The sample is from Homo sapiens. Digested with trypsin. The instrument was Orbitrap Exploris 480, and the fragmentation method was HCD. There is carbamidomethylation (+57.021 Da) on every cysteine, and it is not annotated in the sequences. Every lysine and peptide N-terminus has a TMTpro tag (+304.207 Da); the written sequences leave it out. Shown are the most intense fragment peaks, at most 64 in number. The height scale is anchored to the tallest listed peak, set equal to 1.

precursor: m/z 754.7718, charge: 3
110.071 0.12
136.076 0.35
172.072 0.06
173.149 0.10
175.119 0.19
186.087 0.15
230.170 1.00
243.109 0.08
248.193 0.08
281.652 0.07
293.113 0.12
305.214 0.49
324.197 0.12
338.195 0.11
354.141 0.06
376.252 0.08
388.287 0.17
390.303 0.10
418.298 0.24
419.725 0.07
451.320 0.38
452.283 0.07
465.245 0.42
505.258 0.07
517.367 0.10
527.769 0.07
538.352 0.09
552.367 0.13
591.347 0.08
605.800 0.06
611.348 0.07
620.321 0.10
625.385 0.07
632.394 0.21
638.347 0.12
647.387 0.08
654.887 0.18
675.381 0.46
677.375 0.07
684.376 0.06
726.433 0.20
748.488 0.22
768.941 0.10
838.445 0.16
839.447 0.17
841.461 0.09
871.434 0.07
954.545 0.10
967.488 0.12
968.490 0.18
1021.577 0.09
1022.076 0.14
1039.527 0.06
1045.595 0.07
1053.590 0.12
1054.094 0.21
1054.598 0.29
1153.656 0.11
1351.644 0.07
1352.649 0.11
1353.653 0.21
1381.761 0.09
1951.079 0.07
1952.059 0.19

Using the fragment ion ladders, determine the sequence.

The precursor ion at m/z 754.7718 carries charge 3+, so its neutral mass is 2261.294 Da.

The y series is read from the C-terminus and starts from water plus a proton (19.018):
y1 451.320: +432.302 = K(+304.21)
y2 538.352: +87.032 = S
y3 625.385: +87.033 = S
y4 726.433: +101.048 = T
y5 841.461: +115.028 = D
y6 954.545: +113.084 = L/I
The gap from the last y ion to the whole peptide (MH+) is 1307.76, which corresponds to an unresolved gap

Reading from the N-terminal end, the b series starts at a proton (1.007):
b1 418.298: +417.291 = L/I with the terminal +304.21
b2 517.367: +99.069 = V
b3 632.394: +115.027 = D

Between the cleavages of b 632.394 and y 954.545, by the precursor mass: 676.37 = an unresolved gap

What the steps support is LVD<gap 676.37>LDTSSK; they leave the rest open. Each L may be isoleucine.

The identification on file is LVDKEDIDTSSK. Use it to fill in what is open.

Gap 676.37 -> K[TMTpro]ED (676.372)
Total: 2261.294 Da calculated, 2261.294 Da from the precursor.

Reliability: 99%
Matched peaks:
305.214 → whole tag
390.303 → a1
418.298 → b1
451.320 → y1
517.367 → b2
538.352 → y2
625.385 → y3
632.394 → b3
654.887 → b6++
726.433 → y4
768.941 → b8++
841.461 → y5
954.545 → y6